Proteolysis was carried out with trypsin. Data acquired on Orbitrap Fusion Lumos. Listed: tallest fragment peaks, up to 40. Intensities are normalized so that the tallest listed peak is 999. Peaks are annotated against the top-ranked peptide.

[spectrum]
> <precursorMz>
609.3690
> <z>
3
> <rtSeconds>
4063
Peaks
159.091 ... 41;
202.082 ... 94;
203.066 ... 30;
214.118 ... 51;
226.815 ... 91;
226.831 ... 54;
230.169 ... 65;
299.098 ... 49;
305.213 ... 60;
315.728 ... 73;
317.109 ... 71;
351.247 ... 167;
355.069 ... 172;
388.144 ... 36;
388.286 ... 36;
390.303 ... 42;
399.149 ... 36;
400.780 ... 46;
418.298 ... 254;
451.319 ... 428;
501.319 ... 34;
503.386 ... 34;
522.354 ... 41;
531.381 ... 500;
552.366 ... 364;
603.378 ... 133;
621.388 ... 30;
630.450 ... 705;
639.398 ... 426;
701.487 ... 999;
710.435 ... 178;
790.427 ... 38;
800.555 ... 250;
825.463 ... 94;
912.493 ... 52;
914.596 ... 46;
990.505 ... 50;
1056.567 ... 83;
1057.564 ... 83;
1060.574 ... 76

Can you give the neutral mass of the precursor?
Mass (neutral) 1825.085 Da, computed as (m/z − 1.00728) × 3.

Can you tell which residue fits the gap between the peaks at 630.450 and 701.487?
The spacing of 71.037 matches alanine (A), whose residue mass is 71.037.

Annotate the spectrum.
451.32 [y1 +K[+304.2071]] | 552.37 [y2 +T] | 639.40 [y3 +S] | 710.44 [y4 +A] | 825.46 [y5 +D] | 912.49 [y6 +S] | 418.30 [b1 +[+304.2071]-L] | 531.38 [b2 +I] | 630.45 [b3 +V] | 701.49 [b4 +A] | 800.56 [b5 +V] | 914.60 [b6 +N] | 621.39 [y3-H2O] | 390.30 [a1] | 503.39 [a2] | 202.08 [internal NS] | 203.07 [internal SD] | 214.12 [internal VN] | 299.10 [internal NSD-H2O] | 317.11 [internal NSD] | 388.14 [internal NSDA] | 305.21 [whole tag]

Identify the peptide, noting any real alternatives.
[+304.2071]-LIVAVNSDASTK[+304.2071] - high